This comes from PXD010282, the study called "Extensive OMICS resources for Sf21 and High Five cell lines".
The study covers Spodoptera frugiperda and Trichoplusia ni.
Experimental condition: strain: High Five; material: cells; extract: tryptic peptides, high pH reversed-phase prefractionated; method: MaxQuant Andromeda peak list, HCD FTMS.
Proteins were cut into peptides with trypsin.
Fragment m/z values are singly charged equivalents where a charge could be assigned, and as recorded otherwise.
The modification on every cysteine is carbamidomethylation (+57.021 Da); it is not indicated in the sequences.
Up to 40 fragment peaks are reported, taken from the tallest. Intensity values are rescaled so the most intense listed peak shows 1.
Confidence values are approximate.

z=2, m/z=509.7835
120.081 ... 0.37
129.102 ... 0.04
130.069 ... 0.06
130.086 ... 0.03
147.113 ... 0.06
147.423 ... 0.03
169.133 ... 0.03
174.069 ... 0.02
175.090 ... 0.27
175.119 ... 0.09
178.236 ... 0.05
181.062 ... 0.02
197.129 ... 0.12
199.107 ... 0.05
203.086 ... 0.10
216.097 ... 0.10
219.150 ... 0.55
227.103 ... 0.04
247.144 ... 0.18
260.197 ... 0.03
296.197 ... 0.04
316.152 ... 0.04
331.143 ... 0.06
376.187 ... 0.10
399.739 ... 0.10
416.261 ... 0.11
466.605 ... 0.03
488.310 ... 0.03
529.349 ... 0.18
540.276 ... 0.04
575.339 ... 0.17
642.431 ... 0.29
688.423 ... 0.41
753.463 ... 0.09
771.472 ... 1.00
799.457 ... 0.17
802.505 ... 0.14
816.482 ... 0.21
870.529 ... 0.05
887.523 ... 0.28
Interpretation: MAQLSDLLK (0.99)
PTMs: none
Chemical formula: C44H79N11O14S
Monoisotopic mass: 1017.5529 Da
Error: -0.4 ppm
Peak assignments:
ion	m/z
y1-H2O+	129.102
y1-NH3+	130.086
y1+	147.113
a2+	175.090
b2+	203.086
y2+	260.197
int. LSD	316.152
b3+	331.143
y7-H2O++	399.739
y4+	488.310
y5+	575.339
y6+	688.423
y7-NH3+	799.457
y7+	816.482
y8+	887.523